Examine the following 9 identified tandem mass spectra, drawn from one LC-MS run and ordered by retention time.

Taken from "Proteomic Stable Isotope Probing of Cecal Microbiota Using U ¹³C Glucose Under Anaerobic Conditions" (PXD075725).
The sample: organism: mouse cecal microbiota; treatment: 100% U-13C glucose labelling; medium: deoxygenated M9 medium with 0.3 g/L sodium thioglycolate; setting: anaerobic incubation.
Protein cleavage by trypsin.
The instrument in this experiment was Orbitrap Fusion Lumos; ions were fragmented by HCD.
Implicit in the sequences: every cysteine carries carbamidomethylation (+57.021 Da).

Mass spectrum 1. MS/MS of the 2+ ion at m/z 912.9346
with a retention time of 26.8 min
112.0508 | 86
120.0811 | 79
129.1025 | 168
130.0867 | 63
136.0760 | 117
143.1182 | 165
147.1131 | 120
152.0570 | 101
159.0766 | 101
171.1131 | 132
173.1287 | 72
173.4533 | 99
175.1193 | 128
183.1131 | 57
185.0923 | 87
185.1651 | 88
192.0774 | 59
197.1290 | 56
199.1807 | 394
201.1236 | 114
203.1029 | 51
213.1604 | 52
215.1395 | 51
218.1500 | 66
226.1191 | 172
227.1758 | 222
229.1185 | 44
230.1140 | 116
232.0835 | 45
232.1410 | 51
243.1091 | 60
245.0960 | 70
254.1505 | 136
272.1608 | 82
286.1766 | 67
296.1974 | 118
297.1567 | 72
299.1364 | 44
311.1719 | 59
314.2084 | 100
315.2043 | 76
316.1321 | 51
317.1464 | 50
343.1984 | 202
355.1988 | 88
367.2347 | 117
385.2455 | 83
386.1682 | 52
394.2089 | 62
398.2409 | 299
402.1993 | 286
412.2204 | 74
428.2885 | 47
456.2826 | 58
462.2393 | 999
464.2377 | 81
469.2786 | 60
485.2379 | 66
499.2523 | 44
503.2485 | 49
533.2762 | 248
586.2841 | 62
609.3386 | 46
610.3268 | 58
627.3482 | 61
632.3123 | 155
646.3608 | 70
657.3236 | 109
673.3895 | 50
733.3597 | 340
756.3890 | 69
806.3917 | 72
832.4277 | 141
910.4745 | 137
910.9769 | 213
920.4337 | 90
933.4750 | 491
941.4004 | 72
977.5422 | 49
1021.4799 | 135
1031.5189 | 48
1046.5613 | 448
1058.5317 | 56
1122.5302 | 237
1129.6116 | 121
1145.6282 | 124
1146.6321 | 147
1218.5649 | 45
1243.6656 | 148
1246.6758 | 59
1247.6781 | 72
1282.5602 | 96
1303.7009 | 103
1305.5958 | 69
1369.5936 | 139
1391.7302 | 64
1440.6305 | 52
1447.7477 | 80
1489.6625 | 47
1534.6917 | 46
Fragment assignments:
147.1131 y1+ +K
218.1500 y2+ +A
462.2393 y4+ +PM(+15.99)
533.2762 y5+ +A
646.3608 y6+ +L
806.3917 y7+ +C
920.4337 y8+ +N
1021.4799 y9+ +T
1122.5302 y10+ +T
1282.5602 y11+ +C
1369.5936 y12+ +S
1440.6305 y13+ +A
227.1758 b2+ +II
314.2084 b3+ +S
385.2455 b4+ +A
456.2826 b5+ +A
129.1025 y1-H2O+
130.0867 y1-NH3+
201.1236 y2-NH3+
398.2409 y4-CH4SO+
469.2786 y5-CH4SO+
1058.5317 y10-CH4SO+
1218.5649 y11-CH4SO+
1305.5958 y12-CH4SO+
1534.6917 y15-CH4SO+
296.1974 b3-H2O+
367.2347 b4-H2O+
199.1807 a2+
428.2885 a5+
230.1140 internal-SAA
254.1505 internal-ISA-H2O
272.1608 internal-ISA
299.1364 internal-TTN-H2O
316.1321 internal-APM(+15.99)
317.1464 internal-TTN
343.1984 internal-ISAA
Leading candidate: IISAASCTTNCLAPM(+15.99)AK
Match confidence: 0.99
Explained intensity: 43%; Bonds covered: 14 of 16; Neutral mass: 1823.855 Da

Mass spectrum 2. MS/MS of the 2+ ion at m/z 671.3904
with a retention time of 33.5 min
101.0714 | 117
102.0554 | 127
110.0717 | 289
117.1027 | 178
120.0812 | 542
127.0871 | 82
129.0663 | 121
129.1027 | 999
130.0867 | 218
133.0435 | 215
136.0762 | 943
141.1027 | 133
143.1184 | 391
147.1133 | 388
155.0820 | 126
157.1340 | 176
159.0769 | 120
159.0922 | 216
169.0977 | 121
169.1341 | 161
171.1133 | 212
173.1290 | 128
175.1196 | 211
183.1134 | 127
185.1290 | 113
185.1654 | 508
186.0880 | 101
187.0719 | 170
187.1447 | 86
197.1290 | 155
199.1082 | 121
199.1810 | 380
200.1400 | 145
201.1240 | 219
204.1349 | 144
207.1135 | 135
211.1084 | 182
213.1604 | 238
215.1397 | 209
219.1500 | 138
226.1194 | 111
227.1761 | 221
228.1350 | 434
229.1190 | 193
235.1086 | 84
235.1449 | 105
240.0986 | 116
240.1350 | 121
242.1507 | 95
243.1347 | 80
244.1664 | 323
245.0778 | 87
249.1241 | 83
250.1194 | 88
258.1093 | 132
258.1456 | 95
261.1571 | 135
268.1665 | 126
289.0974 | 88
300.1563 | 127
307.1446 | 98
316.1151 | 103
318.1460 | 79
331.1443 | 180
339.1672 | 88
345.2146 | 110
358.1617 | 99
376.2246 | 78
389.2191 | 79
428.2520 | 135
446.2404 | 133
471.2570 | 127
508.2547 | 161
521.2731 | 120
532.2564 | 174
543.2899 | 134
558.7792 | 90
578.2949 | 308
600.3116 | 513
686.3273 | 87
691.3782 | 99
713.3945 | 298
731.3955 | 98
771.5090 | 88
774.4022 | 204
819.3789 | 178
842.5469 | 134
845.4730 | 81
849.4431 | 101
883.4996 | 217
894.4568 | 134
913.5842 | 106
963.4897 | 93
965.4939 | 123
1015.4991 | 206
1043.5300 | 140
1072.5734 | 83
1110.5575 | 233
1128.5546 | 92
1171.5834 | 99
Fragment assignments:
147.1133 y1+ +K
771.5090 y7+
842.5469 y8+ +A
913.5842 y9+ +A
229.1190 b2+ +ID
358.1617 b3+ +E
129.1027 y1-H2O+
130.0867 y1-NH3+
200.1400 y2-H2O+
211.1084 b2-H2O+
201.1240 a2+
101.0714 immonium Q
102.0554 immonium E
Leading candidate: IDEAAAALKQIAK
Match confidence: 0.90
Explained intensity: 17%; Bonds covered: 6 of 12; Neutral mass: 1340.766 Da
Probably mixed in: GEICGLLGPNGAGK (2+), giving b2+ 187.0719, y2+ 204.1349, b3+ 300.1563, y5+ 446.2404, y6+ 543.2899, y7+ 600.3116, y8+ 713.3945, y10+ 883.4996, y11+ 1043.5300

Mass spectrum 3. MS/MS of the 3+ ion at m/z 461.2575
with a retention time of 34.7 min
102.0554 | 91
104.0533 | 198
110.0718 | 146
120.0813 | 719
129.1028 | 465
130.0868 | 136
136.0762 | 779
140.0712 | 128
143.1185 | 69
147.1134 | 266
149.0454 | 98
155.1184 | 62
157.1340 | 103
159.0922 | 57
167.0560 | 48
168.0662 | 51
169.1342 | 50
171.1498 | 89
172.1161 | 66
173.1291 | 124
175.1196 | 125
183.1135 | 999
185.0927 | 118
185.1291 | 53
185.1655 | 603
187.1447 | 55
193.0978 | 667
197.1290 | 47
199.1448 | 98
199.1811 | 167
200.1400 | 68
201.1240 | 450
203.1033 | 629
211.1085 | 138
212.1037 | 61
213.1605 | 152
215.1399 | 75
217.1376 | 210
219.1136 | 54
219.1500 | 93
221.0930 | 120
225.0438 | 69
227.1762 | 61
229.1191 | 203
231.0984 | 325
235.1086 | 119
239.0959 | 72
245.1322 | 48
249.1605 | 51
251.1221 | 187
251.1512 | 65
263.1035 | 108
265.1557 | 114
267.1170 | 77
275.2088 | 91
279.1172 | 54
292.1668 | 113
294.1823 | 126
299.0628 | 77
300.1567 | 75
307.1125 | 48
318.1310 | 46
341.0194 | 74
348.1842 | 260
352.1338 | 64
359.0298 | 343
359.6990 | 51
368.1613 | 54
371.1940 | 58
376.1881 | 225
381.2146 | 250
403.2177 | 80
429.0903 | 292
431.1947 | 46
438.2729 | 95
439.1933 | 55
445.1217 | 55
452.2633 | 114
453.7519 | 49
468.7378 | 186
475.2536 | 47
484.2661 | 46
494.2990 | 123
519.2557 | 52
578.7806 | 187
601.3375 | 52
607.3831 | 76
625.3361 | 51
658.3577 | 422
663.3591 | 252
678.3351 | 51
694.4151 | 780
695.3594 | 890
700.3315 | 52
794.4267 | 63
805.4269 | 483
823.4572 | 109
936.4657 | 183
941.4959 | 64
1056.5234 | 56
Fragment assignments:
175.1196 y1+ +R
484.2661 y4+ +HTA
695.3594 y6+ +PN
348.1842 y6++
794.4267 y7+ +V
941.4959 y8+ +F
1056.5234 y9+ +D
213.1605 b2+ +VI
678.3351 y6-NH3+
185.1655 a2+
110.0718 immonium H
120.0813 immonium F
Leading candidate: VIIDFVPNHTAR
Match confidence: 0.99
Explained intensity: 18%; Bonds covered: 7 of 11; Neutral mass: 1380.751 Da
Probably mixed in: EVGYMFGYYKK (3+), giving y1+ 147.1134, b2+ 229.1191, y2+ 275.2088, y3+ 438.2729, y4+ 601.3375, y5+ 658.3577, y6+ 805.4269, y7+ 936.4657

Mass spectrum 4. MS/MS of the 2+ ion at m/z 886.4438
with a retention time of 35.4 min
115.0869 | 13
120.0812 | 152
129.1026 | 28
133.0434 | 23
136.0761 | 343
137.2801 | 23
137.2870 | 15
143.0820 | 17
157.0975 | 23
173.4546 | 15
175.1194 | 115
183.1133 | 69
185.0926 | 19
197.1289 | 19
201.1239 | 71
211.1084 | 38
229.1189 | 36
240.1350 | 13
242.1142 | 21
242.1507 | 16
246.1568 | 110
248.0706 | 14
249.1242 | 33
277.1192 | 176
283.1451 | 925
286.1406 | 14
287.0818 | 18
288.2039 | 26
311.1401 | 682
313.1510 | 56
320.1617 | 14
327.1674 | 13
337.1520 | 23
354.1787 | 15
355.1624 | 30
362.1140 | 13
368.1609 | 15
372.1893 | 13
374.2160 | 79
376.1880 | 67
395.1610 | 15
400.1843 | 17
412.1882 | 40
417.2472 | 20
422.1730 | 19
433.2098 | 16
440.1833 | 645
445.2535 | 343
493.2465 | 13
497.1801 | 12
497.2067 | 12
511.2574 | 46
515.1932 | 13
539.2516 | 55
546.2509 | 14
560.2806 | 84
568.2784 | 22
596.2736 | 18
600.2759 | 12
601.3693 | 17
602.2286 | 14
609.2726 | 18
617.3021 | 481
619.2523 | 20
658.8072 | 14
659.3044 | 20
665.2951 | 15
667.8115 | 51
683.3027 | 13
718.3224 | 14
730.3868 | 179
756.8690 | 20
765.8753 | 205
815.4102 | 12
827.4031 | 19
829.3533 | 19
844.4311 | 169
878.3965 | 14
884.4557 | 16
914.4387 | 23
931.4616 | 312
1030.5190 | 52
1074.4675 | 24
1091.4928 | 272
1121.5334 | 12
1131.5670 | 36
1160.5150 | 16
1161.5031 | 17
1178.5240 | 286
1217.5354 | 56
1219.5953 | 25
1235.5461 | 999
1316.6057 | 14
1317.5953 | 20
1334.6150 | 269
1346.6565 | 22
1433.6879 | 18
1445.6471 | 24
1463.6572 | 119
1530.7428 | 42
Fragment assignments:
175.1194 y1+ +R
288.2039 y2+ +L
417.2472 y3+ +E
601.3693 y5+ +AI
1030.5190 y9+
1131.5670 y10+ +T
1346.6565 y13+ +GAS
1433.6879 y14+ +S
1530.7428 y15+ +P
765.8753 y15++
815.4102 y16++ +V
143.0820 b2+ +AA
242.1507 b3+ +V
756.8690 y15-H2O++
115.0869 a2+
Leading candidate: AAVPSGASTGENEAIELR
Match confidence: 0.90
Explained intensity: 7%; Bonds covered: 10 of 17; Neutral mass: 1770.873 Da
Probably mixed in: YFEVGSCSNLGDAQAR (2+), giving y2+ 246.1568, b2+ 311.1401, y3+ 374.2160, b3+ 440.1833, y4+ 445.2535, b4+ 539.2516, y5+ 560.2806, b5+ 596.2736, y6+ 617.3021, b6+ 683.3027, y7+ 730.3868, y8+ 844.4311, y9+ 931.4616, y10+ 1091.4928, y11+ 1178.5240, y12+ 1235.5461, y13+ 1334.6150, y14+ 1463.6572

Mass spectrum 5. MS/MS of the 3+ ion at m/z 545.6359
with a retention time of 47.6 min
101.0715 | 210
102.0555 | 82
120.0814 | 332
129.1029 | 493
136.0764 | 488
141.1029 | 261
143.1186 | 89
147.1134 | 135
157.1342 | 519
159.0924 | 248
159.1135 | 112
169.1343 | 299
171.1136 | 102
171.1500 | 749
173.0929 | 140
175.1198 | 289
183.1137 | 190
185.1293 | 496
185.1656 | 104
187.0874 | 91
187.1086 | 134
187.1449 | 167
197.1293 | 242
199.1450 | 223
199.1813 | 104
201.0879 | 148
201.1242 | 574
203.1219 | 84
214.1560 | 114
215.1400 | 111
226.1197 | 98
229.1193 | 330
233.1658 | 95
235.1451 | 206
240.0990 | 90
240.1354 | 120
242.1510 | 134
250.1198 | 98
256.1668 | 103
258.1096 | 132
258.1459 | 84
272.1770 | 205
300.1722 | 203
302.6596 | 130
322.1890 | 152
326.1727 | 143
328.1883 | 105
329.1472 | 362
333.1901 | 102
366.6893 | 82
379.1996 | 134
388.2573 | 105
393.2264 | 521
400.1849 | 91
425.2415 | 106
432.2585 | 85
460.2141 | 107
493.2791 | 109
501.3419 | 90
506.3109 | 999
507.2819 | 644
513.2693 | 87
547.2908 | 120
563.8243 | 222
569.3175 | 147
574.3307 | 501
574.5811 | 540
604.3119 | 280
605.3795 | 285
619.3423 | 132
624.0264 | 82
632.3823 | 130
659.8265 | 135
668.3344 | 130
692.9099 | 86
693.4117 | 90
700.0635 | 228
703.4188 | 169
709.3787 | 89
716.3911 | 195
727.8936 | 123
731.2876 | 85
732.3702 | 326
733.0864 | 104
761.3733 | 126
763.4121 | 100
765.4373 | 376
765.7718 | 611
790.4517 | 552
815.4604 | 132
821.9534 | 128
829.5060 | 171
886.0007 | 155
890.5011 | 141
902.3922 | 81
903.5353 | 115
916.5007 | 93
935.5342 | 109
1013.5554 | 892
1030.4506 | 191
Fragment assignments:
147.1134 y1+ +K
388.2573 y3+ +LQ
501.3419 y4+ +I
632.3823 y5+ +M
703.4188 y6+ +A
790.4517 y7+ +S
903.5353 y8+ +L
379.1996 b3+ +KYS
604.3119 b5+ +PQ
302.6596 b5++
732.3702 b6+ +Q
366.6893 b6++
129.1029 y1-H2O+
258.1459 y2-NH3+
101.0715 immonium Q
136.0764 immonium Y
Leading candidate: KYSPQQLSAMILQK
Match confidence: 0.90
Explained intensity: 16%; Bonds covered: 9 of 13; Neutral mass: 1633.886 Da

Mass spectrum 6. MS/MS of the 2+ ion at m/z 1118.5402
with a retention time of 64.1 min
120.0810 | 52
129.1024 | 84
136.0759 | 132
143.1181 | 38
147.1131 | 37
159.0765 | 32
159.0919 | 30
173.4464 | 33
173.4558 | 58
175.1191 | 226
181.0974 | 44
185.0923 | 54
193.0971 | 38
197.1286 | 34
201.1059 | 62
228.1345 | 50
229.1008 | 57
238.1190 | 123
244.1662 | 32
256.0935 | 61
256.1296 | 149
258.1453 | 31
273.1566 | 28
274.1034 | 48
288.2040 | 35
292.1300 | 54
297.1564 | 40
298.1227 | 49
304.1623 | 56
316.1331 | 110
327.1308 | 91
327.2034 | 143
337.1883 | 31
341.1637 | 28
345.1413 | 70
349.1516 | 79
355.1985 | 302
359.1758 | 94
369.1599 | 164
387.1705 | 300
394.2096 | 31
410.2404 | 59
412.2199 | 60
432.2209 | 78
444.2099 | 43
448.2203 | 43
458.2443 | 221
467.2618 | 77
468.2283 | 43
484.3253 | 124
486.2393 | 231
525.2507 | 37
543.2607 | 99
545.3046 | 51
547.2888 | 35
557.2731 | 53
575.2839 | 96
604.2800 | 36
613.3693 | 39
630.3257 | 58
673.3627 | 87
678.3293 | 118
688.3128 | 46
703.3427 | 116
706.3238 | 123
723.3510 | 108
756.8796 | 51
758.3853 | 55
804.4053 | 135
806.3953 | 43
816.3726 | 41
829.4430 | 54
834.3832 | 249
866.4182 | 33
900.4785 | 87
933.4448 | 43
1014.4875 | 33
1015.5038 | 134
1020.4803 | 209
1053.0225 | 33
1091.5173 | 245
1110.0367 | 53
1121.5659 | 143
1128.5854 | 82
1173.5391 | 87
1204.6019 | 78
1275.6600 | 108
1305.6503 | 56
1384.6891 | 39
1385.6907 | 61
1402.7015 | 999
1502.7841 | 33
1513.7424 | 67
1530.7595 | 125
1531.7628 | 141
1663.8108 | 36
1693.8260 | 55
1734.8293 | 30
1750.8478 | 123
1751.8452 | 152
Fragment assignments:
175.1191 y1+ +R
304.1623 y2+ +E
432.2209 y3+ +Q
545.3046 y4+ +L
673.3627 y6+ +GA
804.4053 y7+ +M
933.4448 y8+ +E
1020.4803 y9+ +S
1091.5173 y10+ +A
1204.6019 y11+ +L
1305.6503 y12+ +T
1402.7015 y13+ +P
1530.7595 y14+ +Q
1693.8260 y15+ +Y
1750.8478 y16+ +G
1053.0225 y20++
229.1008 b2+ +MP
316.1331 b3+ +S
387.1705 b4+ +A
486.2393 b5+ +V
543.2607 b6+ +G
706.3238 b7+ +Y
834.3832 b8+ +Q
1384.6891 y13-H2O+
1513.7424 y14-NH3+
756.8796 y14-H2O++
298.1227 b3-H2O+
369.1599 b4-H2O+
468.2283 b5-H2O+
525.2507 b6-H2O+
688.3128 b7-H2O+
816.3726 b8-H2O+
201.1059 a2+
359.1758 a4+
458.2443 a5+
678.3293 a7+
1110.0367 p-NH3++
159.0765 internal-SA
185.0923 internal-PS
228.1345 internal-AVG
238.1190 internal-PSA-H2O
256.1296 internal-PSA
258.1453 internal-SAV
292.1300 internal-YQ
349.1516 internal-GYQ
355.1985 internal-PSAV
412.2199 internal-PSAVG
448.2203 internal-VGYQ
575.2839 internal-PSAVGY
136.0759 immonium Y
1385.6907 y13-H2O+ iso1
1531.7628 y14+ iso1
1751.8452 y16+ iso1
Leading candidate: MPSAVGYQPTLASEMGALQER
Match confidence: 0.99
Explained intensity: 70%; Bonds covered: 19 of 20; Neutral mass: 2235.066 Da

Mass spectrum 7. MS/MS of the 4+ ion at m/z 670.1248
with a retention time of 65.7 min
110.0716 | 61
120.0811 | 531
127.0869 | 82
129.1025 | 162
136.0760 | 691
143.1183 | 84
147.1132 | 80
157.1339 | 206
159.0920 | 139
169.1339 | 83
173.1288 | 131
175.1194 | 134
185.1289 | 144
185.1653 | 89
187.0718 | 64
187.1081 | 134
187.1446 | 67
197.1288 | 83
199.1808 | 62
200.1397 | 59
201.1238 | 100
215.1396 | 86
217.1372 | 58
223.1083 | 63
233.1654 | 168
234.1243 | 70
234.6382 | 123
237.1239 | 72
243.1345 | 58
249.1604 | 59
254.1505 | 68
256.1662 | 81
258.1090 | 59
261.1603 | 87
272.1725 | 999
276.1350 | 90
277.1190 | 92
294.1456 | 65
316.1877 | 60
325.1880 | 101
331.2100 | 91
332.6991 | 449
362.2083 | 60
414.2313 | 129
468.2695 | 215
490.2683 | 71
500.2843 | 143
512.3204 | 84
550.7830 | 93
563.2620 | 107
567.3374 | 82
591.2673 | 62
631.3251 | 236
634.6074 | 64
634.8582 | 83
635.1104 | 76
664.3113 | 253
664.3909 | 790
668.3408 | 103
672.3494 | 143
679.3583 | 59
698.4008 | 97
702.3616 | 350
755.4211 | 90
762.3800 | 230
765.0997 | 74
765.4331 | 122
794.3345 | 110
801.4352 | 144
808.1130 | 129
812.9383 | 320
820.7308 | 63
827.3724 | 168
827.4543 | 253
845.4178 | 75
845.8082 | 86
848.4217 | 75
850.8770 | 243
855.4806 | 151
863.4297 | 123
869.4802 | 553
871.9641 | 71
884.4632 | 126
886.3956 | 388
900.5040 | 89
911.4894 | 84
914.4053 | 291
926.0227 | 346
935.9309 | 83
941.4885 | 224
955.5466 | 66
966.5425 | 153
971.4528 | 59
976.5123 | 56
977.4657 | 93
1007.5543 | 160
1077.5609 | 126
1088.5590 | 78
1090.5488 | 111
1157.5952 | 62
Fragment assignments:
175.1194 y1+ +R
331.2100 y3+ +GV
468.2695 y4+ +H
234.6382 y4++
567.3374 y5+ +V
664.3909 y6+ +P
332.6991 y6++
827.4543 y7+ +Y
414.2313 y7++
765.0997 y20+++
808.1130 y21+++ +E
845.8082 y22+++ +I
634.6074 y22++++
256.1662 b3+ +AAI
698.4008 b13++
812.9383 b15++ +DN
869.4802 b16++ +I
926.0227 b17++ +L
1007.5543 b18++ +Y
110.0716 immonium H
136.0760 immonium Y
634.8582 y22++++ iso1
635.1104 y22++++ iso2
765.4331 y20+++ iso1
Leading candidate: AAIENGLKDIIRTDNILYPVHGVR
Match confidence: 0.99
Explained intensity: 34%; Bonds covered: 12 of 23; Neutral mass: 2676.470 Da

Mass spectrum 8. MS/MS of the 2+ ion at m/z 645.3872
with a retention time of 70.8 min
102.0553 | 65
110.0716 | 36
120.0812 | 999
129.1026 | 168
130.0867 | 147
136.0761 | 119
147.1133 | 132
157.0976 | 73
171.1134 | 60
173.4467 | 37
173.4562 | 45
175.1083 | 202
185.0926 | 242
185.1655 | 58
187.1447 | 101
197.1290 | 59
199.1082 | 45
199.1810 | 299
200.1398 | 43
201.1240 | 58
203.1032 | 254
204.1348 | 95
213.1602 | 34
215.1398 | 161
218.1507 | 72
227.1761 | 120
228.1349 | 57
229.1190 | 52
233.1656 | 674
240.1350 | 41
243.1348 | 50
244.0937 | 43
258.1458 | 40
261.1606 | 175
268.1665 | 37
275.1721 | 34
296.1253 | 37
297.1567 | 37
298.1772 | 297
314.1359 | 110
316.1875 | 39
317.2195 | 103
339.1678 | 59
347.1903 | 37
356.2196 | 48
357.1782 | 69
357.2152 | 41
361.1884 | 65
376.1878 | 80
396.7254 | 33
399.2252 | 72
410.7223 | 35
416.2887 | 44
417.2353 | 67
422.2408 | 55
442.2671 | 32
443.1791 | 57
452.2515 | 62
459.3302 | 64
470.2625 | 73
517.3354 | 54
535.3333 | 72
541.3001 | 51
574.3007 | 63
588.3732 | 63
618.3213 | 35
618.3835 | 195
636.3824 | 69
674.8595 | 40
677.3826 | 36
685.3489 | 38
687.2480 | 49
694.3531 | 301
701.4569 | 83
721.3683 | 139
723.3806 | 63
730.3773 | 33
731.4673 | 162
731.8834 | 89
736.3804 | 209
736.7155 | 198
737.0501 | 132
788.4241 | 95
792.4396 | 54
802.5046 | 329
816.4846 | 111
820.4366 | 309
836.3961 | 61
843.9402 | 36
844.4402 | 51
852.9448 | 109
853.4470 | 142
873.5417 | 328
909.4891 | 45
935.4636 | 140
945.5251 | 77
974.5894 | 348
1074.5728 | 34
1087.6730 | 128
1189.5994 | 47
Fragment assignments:
147.1133 y1+ +K
204.1348 y2+ +G
317.2195 y3+ +L
416.2887 y4+ +V
517.3354 y5+ +T
618.3835 y6+ +T
731.4673 y7+ +I
802.5046 y8+ +A
873.5417 y9+ +A
974.5894 y10+ +T
1087.6730 y11+ +L
203.1032 b2+ +TT
316.1875 b3+ +L
417.2353 b4+ +T
129.1026 y1-H2O+
130.0867 y1-NH3+
535.3333 y11-H2O++
185.0926 b2-H2O+
298.1772 b3-H2O+
399.2252 b4-H2O+
470.2625 b5-H2O+
541.3001 b6-H2O+
175.1083 a2+
636.3824 p-H2O++
357.2152 internal-LTAA
Leading candidate: TTLTAAITTVLGK
Match confidence: 0.99
Explained intensity: 33%; Bonds covered: 11 of 12; Neutral mass: 1288.760 Da

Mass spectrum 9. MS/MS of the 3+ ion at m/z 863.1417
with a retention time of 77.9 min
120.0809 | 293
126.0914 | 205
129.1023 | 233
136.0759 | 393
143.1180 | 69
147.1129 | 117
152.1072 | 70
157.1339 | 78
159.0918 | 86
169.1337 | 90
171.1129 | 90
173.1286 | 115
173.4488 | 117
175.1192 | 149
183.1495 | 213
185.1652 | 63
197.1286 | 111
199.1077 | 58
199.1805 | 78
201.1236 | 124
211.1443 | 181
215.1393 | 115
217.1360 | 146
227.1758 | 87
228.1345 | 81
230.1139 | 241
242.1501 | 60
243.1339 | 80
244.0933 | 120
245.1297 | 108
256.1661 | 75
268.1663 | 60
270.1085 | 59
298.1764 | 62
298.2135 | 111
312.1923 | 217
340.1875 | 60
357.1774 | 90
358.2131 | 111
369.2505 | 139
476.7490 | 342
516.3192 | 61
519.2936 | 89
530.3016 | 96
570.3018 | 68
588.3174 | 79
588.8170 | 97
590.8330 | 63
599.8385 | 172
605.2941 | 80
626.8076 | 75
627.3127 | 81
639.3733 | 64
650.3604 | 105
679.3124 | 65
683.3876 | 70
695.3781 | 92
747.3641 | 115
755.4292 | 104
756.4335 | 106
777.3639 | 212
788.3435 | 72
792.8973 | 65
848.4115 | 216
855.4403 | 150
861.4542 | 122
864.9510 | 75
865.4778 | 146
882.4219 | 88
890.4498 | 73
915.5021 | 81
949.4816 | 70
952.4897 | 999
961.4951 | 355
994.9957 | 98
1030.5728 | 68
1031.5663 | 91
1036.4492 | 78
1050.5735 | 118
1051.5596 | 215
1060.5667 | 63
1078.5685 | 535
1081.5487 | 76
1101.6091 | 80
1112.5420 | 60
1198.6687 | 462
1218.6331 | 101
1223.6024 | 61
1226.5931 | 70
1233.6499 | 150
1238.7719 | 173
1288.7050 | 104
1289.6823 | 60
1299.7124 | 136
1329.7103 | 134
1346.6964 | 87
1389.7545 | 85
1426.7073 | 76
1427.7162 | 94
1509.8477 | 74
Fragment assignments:
147.1129 y1+ +K
1030.5728 y9+
1101.6091 y10+ +A
1198.6687 y11+ +P
599.8385 y11++
1299.7124 y12+ +T
650.3604 y12++
1509.8477 y14+ +PI
755.4292 y14++
915.5021 b9+
1078.5685 b10+ +Y
588.3174 b11++ +P
1288.7050 b12+ +I
1389.7545 b13+ +T
695.3781 b13++
129.1023 y1-H2O+
201.1236 y2-NH3+
590.8330 y11-H2O++
1060.5667 b10-H2O+
1050.5735 a10+
312.1923 internal-PIT
358.2131 internal-PLF
120.0809 immonium F
136.0759 immonium Y
588.8170 b11++ iso1
Leading candidate: SGRPLFLGSYPITPATDILQELAK
Match confidence: 0.90
Explained intensity: 31%; Bonds covered: 8 of 23; Neutral mass: 2586.403 Da